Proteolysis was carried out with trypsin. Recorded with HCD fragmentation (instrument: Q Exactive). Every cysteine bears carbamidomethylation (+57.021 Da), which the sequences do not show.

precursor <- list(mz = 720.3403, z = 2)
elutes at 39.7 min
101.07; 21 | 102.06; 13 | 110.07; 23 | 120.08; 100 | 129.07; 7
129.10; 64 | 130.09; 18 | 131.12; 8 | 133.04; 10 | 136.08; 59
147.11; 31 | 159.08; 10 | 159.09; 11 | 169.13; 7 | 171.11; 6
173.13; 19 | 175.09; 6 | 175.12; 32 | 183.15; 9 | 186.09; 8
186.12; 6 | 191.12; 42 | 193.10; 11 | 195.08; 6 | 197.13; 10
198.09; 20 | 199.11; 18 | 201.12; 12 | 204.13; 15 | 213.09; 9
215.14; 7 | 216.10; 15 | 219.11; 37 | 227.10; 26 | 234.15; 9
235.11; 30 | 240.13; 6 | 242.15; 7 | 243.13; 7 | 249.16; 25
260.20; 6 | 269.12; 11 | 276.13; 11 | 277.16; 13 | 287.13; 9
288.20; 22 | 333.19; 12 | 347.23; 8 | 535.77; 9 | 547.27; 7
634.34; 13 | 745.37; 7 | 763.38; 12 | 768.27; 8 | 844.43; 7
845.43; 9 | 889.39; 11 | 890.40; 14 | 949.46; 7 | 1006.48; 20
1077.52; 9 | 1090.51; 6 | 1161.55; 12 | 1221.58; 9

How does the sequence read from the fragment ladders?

Since the precursor at m/z 720.3403 has charge 2+, its neutral mass is 1438.666 Da.

y series, C-terminal residue first, counted from water plus a proton (19.018):
y1 147.11: +128.09 = K
y2 260.20: +113.09 = L/I
y3 347.23: +87.03 = S
y? 634.34: +287.11 = tentatively T + W, order unknown
y? 763.38: +129.04 = E
y? 949.46: +186.08 = W
y? 1006.48: +57.02 = G
y? 1077.52: +71.04 = A
y? 1221.58: +144.06 = tentatively G + S, order unknown
Last y ion to whole peptide (MH+): 218.09 = tentatively A + F, order unknown

Reading the b ions from the N-terminus, with a proton (1.007) as the start:
b2 219.11: +218.10 = tentatively A + F, order unknown
b3 276.13: +57.02 = G

Across the two ladders, b 276.13 to the complement of y 1077.52: 87.03 = S

Reading, N- to C-terminus: (218.10 Da)GSAGWE(287.11 Da)SLK (unresolved stretches are given as masses). Mass does not tell L from I, so L stands for either.

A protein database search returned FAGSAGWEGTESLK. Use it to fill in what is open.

- FA: calculated 218.106, observed 218.10
- GTE: calculated 287.112, observed 287.11
Total: 1438.673 Da calculated, 1438.666 Da from the precursor.

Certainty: very high, 99%
Matched peaks: imm(E) at 102.06, imm(F) at 120.08, y1-18 at 129.10, y1-17 at 130.09, y1 at 147.11, imm(W) at 159.09, a2 at 191.12, AGS-18 internal at 198.09, AGS internal at 216.10, b2 at 219.11, y2 at 260.20, b3 at 276.13, AGSA internal at 287.13, y3 at 347.23, y6 at 634.34, y7-18 at 745.37, y7 at 763.38, y8 at 949.46, y9 at 1006.48, y10 at 1077.52, y12 at 1221.58